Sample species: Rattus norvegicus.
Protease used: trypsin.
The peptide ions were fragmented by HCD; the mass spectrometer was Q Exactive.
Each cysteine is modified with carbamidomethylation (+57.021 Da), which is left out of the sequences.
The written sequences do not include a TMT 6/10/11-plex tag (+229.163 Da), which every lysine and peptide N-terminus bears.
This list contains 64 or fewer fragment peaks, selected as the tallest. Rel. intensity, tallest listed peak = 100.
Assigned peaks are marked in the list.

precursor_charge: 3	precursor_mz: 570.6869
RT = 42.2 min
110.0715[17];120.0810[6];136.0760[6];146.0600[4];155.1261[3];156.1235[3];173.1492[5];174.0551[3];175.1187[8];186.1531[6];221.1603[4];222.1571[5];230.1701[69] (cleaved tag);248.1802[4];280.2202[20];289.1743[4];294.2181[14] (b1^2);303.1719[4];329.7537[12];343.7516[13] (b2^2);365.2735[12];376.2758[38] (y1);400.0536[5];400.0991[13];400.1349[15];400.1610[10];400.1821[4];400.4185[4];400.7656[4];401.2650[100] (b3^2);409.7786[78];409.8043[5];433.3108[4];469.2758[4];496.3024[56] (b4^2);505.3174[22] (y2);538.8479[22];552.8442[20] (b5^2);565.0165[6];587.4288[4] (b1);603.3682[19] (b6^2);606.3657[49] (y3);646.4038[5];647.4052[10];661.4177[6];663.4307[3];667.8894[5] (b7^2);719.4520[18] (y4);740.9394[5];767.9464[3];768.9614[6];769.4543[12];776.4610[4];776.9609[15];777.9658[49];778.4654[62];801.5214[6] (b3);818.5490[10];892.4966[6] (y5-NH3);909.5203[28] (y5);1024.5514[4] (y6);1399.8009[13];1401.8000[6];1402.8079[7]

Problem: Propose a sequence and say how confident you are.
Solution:
1. KVDW[Trp->Kynurenin]LTEK (prob. 0.90)

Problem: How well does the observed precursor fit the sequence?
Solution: The calculated m/z equals 570.6850; accordingly, the error equals +3.3 ppm.

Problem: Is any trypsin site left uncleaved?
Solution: Count: 1. Location: after K1.

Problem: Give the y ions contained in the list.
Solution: y1, y2, y3, y4, y5 and y6.